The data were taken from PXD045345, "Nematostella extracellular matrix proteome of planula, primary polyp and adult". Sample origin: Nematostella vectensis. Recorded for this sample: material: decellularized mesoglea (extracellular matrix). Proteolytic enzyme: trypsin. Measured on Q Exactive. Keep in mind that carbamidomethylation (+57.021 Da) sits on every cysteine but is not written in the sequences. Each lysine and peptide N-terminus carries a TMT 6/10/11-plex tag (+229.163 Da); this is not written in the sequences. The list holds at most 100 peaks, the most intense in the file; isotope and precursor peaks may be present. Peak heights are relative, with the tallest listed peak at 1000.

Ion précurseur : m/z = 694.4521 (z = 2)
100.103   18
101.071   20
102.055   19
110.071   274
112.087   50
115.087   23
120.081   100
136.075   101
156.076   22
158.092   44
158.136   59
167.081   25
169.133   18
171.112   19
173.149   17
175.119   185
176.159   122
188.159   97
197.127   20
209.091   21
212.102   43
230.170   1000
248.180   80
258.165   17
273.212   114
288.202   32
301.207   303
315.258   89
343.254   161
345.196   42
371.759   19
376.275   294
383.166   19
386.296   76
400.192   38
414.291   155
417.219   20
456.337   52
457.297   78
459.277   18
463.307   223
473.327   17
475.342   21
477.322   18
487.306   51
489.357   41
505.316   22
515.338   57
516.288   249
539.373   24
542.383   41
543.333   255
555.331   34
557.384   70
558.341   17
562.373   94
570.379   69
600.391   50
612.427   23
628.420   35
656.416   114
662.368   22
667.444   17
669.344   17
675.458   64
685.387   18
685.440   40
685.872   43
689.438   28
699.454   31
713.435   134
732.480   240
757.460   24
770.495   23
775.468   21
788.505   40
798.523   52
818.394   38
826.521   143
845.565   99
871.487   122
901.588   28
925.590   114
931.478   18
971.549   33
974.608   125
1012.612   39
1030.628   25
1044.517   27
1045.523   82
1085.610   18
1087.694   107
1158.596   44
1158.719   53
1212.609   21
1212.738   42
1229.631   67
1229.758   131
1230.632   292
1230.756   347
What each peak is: 376.275 (y1 +K); 463.307 (y2 +S); 562.373 (y3 +V); 675.458 (y4 +L); 732.480 (y5 +G); 845.565 (y6 +L); 974.608 (y7 +E); 1087.694 (y8 +I); 301.207 (b1 +A); 414.291 (b2 +I); 543.333 (b3 +E); 656.416 (b4 +L); 713.435 (b5 +G); 826.521 (b6 +L); 925.590 (b7 +V); 273.212 (a1); 386.296 (a2); 515.338 (a3); 628.420 (a4); 798.523 (a6); 685.440 (p-H2O²⁺); 102.055 (E immonium); 230.170 (whole tag)
Best hit: AIELGLVSK (prob. 99%)
Modifications: only the fixed ones; Theoretical neutral mass: 1386.8852 Da; Explained intensity: 47%; Bond coverage: 8 of 8; Order not shown by the fragments: none